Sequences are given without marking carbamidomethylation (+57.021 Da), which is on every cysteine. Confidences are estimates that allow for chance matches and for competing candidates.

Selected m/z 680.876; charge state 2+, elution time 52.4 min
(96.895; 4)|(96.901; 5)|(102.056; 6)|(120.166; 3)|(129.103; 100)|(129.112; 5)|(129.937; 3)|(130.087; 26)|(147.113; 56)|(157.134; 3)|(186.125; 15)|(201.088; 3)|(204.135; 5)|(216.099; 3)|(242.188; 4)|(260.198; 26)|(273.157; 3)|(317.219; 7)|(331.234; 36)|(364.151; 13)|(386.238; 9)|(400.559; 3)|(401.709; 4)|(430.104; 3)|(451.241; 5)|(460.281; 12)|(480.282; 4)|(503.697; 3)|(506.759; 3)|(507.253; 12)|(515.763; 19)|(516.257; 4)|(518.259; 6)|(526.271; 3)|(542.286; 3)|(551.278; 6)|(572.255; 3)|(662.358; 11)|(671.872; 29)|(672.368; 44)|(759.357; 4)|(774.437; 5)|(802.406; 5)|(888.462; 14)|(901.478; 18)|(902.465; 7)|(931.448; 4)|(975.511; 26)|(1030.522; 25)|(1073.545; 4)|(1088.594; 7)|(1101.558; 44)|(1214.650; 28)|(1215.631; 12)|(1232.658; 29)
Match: KGSLSNTNVEALK - 99%
Theoretical neutral mass: 1359.7358 Da
Explained intensity: 84%
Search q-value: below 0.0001
Taxon: Mus musculus
Measured neutral mass: 1359.737 Da
Identified fragments:
ion	m/z
Imm-E	102.06
y1-H2O	129.10
y1-NH3	130.09
y1	147.11
b2	186.13
internal-EA	201.09
internal-NT	216.10
y2-H2O	242.19
y2	260.20
b3	273.16
y3	331.23
b4	386.24
b8++	401.71
b9++	451.24
y4	460.28
b10-H2O++	506.76
b10-NH3++	507.25
b10++	515.76
b11++	551.28
p-H2O++	671.87
p-NH3++	672.37
y7	774.44
b8	802.41
b9	901.48
y9	975.51
b10	1030.52
y10	1088.59
b11	1101.56
b12	1214.65
y12-NH3	1215.63
y12	1232.66

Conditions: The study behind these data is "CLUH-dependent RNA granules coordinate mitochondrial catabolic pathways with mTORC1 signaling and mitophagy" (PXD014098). The specimen is from Mus musculus. Sample details: material: primary hepatocytes; genotype: liver-specific Cluh knockout. Proteins were digested with trypsin. Fragmentation by HCD; spectra measured on Q Exactive.